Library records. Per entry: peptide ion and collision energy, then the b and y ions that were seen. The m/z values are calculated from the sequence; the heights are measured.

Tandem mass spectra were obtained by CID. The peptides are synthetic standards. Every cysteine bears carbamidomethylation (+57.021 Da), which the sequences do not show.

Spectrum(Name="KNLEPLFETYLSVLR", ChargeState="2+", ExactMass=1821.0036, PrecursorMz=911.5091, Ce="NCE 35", data=[(474.303,0.040,"y4"),(485.272,0.070,"b4"),(486.263,0.010,"b8^2"),(587.388,0.030,"y5"),(669.377,0.050,"y11^2"),(695.409,0.020,"b6"),(750.451,0.040,"y6"),(767.911,0.010,"b13^2"),(842.477,0.040,"b7"),(847.462,0.020,"y14^2"),(851.499,0.100,"y7"),(971.520,0.030,"b8"),(980.541,0.120,"y8"),(1072.567,0.010,"b9"),(1127.609,0.120,"y9"),(1235.631,0.010,"b10"),(1240.694,0.030,"y10"),(1337.746,1.000,"y11"),(1348.715,0.010,"b11"),(1466.789,0.090,"y12"),(1579.873,0.080,"y13"),(1647.899,0.010,"b14"),(1693.916,0.060,"y14")])

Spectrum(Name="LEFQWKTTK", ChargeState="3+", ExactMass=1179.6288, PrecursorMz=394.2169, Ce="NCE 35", data=[(243.134,0.140,"b2"),(349.208,0.010,"y3"),(469.758,1.000,"y7^2"),(534.280,0.260,"y8^2"),(663.382,0.040,"y5")])

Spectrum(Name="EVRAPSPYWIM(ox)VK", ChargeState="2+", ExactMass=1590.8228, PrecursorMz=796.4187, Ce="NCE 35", data=[(369.201,0.038,"b7^2"),(385.219,0.077,"b3"),(393.217,0.077,"y3"),(456.257,0.077,"b4"),(506.301,0.077,"y4"),(600.314,0.115,"b10^2"),(640.341,0.115,"b6"),(673.832,0.154,"b11^2"),(682.363,0.077,"y11^2"),(692.380,0.077,"y5"),(723.366,0.115,"b12^2"),(731.897,1.000,"y12^2"),(900.457,0.154,"b8"),(952.496,0.077,"y7"),(1086.537,0.192,"b9"),(1136.581,0.077,"y9"),(1199.621,0.231,"b10"),(1207.618,0.077,"y10"),(1445.725,0.038,"b12")])

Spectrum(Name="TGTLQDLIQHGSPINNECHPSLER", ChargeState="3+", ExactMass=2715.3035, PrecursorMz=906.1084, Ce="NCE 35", data=[(260.124,0.010,"b3"),(304.162,0.020,"y2"),(369.698,0.030,"y6^2"),(373.208,0.020,"b4"),(417.246,0.040,"y3"),(449.714,0.070,"y7^2"),(501.267,0.050,"b5"),(504.278,0.050,"y4"),(514.235,0.020,"y8^2"),(554.293,0.020,"b10^2"),(571.256,0.080,"y9^2"),(582.804,0.070,"b11^2"),(601.330,1.000,"y5"),(616.294,0.080,"b6"),(626.320,0.030,"b12^2"),(628.278,0.240,"y10^2"),(674.846,0.020,"b13^2"),(684.820,0.040,"y11^2"),(729.378,0.080,"b7"),(731.388,0.040,"b14^2"),(733.346,0.880,"y12^2"),(738.389,0.250,"y6"),(776.862,0.230,"y13^2"),(788.410,0.060,"b15^2"),(805.373,0.540,"y14^2"),(842.462,0.220,"b8"),(845.431,0.040,"b16^2"),(873.902,0.750,"y15^2"),(898.420,0.170,"y7"),(909.953,0.010,"b17^2"),(937.932,0.170,"y16^2"),(970.520,0.060,"b9"),(989.968,0.020,"b18^2"),(994.474,0.560,"y17^2"),(1027.463,0.170,"y8"),(1051.016,0.710,"y18^2"),(1058.497,0.540,"b19^2"),(1107.024,0.020,"b20^2"),(1107.579,0.230,"b10"),(1108.529,0.940,"y19^2"),(1141.505,0.180,"y9"),(1150.540,0.040,"b21^2"),(1164.601,0.520,"b11"),(1172.559,0.460,"y20^2"),(1207.082,0.030,"b22^2"),(1229.101,0.230,"y21^2"),(1251.633,0.460,"b12"),(1255.548,0.270,"y10"),(1271.603,0.280,"b23^2"),(1279.624,0.060,"y22^2"),(1308.135,0.010,"y23^2"),(1368.632,0.030,"y11"),(1461.770,0.090,"b14"),(1465.685,0.130,"y12"),(1552.717,0.020,"y13"),(1575.812,0.030,"b15"),(1609.739,0.050,"y14"),(1689.855,0.010,"b16"),(1746.798,0.010,"y15"),(1818.898,0.030,"b17"),(1978.929,0.010,"b18")])